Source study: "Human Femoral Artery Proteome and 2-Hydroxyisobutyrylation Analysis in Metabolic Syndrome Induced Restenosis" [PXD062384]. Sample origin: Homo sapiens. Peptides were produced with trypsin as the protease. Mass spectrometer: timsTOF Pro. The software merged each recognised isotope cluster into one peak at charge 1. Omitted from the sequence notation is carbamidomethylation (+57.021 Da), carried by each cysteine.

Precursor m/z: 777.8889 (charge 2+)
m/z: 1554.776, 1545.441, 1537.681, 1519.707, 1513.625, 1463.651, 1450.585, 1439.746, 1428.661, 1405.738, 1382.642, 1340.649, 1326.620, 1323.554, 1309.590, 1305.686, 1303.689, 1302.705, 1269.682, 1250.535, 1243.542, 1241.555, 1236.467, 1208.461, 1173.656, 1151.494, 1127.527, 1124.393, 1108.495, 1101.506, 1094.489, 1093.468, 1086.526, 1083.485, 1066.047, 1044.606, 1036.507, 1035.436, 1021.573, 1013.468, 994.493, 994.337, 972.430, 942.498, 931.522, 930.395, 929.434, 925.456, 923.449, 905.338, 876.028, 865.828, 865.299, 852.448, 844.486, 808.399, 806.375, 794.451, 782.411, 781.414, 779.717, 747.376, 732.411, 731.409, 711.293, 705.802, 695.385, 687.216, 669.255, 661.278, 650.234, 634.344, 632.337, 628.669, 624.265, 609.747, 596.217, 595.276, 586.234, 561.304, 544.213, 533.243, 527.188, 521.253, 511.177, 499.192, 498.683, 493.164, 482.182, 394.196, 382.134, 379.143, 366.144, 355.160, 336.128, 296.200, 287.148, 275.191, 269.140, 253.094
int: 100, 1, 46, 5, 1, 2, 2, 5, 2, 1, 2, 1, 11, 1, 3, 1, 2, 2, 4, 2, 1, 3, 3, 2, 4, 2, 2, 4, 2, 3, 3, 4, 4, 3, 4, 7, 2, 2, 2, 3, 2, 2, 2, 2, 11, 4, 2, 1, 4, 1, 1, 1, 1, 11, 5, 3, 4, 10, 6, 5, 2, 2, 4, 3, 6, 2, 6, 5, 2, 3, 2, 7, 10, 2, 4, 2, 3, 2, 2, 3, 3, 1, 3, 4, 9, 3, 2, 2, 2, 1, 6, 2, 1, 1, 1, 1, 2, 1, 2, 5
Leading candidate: DHEELSLVASEAVR
ID confidence: secure
Chemical formula: C65H107N19O25; Calculated mass: 1553.7686 Da; Precursor error: -3.4 ppm; Cleavages seen: 9 of 13; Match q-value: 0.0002; Taxon: Homo sapiens; Observed mass: 1553.763 Da; Order taken from the database: S10-R14
Annotated peaks: prec 1554.776 | y9 931.522 | y6 632.337 | b4 511.177 | y10 1044.606 | b6 711.293 | b3 382.134 | b2 253.094 | y8 844.486 | y13 1439.746 | b8 923.449 | b5 624.265 | b7-H2O 806.375 | y11 1173.656 | y7 731.409 | y5 561.304 | b4-H2O 493.164 | y12 1302.705 | b9 994.493